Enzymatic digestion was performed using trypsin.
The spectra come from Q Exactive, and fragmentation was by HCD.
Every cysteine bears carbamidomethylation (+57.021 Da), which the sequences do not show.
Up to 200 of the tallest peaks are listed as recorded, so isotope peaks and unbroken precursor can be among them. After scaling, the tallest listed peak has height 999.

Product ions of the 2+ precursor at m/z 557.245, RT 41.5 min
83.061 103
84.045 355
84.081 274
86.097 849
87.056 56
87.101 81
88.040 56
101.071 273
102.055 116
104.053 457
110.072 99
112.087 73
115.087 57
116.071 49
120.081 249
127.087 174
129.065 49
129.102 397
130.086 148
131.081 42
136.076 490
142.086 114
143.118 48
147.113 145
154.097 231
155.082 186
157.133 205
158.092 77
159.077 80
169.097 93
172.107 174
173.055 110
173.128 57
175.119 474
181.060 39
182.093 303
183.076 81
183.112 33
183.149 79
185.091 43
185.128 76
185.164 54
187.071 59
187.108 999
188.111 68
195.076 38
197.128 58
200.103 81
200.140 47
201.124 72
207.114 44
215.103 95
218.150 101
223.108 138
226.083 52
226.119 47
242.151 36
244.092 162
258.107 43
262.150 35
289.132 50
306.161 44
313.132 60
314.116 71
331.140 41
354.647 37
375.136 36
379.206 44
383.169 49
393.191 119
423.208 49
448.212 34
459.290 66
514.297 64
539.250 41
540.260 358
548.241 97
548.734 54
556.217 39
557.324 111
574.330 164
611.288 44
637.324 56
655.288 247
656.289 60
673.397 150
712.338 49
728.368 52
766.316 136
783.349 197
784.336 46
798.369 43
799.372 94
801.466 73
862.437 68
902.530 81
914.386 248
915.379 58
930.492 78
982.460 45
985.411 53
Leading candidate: QAMQDFSMR
Match confidence: confident, 99%
Modifications: none; Molecular formula: C45H72N14O15S2; Calculated mass: 1112.4743 Da; Share of listed intensity explained: 36%; Precursor neutral mass: 1112.475 Da; Residues whose order the peaks leave open: none
Peak annotations: y1 = 175.119 | M immonium = 104.053 | y4 = 540.260 | Q-NH3 immonium = 84.045 | b2-H2O = 182.093 | a1 = 101.071 | F immonium = 120.081 | y7 = 914.386 | y5 = 655.288 | y6 = 783.349 | a2 = 172.107 | y6-NH3 = 766.316 | y3 = 393.191 | p-H2O^2 = 548.241 | b2 = 200.103 | b2-NH3 = 183.076 | y1-NH3 = 158.092 | R-NH3 immonium = 112.087 | b3-NH3 = 314.116 | b3-H2O = 313.132 | y5+i = 656.289 | D immonium = 88.040 | p-NH3^2 = 548.734 | y8 = 985.411 | y2-NH3 = 289.132 | y6-H2O^2 = 383.169 | y2 = 306.161 | b3 = 331.140 | int MQD = 375.136